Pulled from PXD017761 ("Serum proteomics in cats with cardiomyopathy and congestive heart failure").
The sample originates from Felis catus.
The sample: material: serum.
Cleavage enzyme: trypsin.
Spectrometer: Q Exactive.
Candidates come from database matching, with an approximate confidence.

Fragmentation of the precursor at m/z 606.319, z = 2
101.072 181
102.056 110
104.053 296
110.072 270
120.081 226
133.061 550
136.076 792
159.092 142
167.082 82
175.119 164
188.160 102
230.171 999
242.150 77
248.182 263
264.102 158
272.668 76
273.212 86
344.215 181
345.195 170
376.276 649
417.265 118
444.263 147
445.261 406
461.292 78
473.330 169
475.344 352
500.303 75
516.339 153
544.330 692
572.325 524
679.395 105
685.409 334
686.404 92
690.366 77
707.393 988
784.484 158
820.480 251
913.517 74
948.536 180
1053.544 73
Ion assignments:
m/z 133.061: y1 +N
m/z 264.102: y2 +M
m/z 344.215: b1 +[TMT6plex]-N
m/z 445.261: b2 +T
m/z 544.330: b3 +V
m/z 707.393: b4 +Y
m/z 820.480: b5 +L
m/z 948.536: b6 +Q
m/z 690.366: b4-NH3
m/z 417.265: a2
m/z 516.339: a3
m/z 679.395: a4
m/z 242.150: int(LQ)
m/z 101.072: imm. Q
m/z 104.053: imm. M
m/z 136.076: imm. Y
m/z 230.171: tag ion
Suggested sequence: [TMT6plex]-NTVYLQMN (prob. 99%)
PTMs: a TMT 6/10/11-plex tag on the N-terminus
Intensity explained: 58%
Bond coverage: 7 of 7
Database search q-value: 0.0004
From protein: IgH variable region (A0A291NGX5)
Organism: Felis catus
Peptide ends: one end was not made by the enzyme
Order taken from the database: none